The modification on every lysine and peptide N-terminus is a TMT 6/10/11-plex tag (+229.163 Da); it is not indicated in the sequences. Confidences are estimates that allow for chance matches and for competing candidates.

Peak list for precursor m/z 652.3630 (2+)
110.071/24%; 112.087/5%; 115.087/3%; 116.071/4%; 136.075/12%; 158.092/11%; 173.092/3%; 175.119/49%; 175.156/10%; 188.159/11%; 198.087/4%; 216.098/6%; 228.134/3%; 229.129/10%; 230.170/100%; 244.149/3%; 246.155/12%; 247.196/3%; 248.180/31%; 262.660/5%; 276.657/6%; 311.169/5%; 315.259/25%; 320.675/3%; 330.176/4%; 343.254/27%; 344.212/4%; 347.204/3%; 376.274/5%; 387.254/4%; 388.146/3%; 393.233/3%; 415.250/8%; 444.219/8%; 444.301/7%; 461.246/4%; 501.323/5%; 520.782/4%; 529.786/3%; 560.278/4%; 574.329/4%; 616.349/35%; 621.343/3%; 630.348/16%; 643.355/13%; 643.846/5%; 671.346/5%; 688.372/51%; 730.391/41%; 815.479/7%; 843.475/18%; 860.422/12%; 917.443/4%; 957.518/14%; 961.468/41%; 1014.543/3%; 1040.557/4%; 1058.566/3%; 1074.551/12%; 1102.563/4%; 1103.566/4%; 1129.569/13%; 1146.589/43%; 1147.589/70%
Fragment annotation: 175.119 is y1, 246.155 is y2, 347.204 is y3, 461.246 is y4, 574.329 is y5, 688.372 is y6, 860.422 is y8, 961.468 is y9, 343.254 is b1, 444.301 is b2, 501.323 is b3, 616.349 is b4, 730.391 is b5, 843.475 is b6, 957.518 is b7, 1058.566 is b8, 158.092 is y1-NH3, 229.129 is y2-NH3, 330.176 is y3-NH3, 444.219 is y4-NH3, 671.346 is y6-NH3, 1040.557 is b8-H2O, 315.259 is a1, 815.479 is a6, 643.355 is precursor-H2O++, 643.846 is precursor-NH3++, 173.092 is int TA, 198.087 is int NT-H2O, 216.098 is int NT, 228.134 is int NI, 388.146 is int TGDN, 112.087 is imm(R-NH3), 230.170 is cleaved tag
What it could be:
1. ITGDNINTAR, 99%
Modifications: only the fixed ones; Formula: C51[13C]4H95N16[15N]O19; Calculated monoisotopic mass: 1302.7095 Da; Mass error: +1.5 ppm; Intensity explained: 62%; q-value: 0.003; Specificity: one end was not made by the enzyme

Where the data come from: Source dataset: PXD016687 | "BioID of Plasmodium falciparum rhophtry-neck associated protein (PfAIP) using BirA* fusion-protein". organism=Plasmodium falciparum. Recorded for this sample: material: schizont-infected erythrocytes; genotype: PfAIP-2xFKBP-GFP with mCherry-FRB-BirA* ligase; extract: streptavidin enrichment of biotinylated proteins; method: TMT labelling, nanoLC-MS/MS Q Exactive Plus, positive DDA; mixed samples: rapalog-treated and untreated. Digestion of the proteins employed trypsin.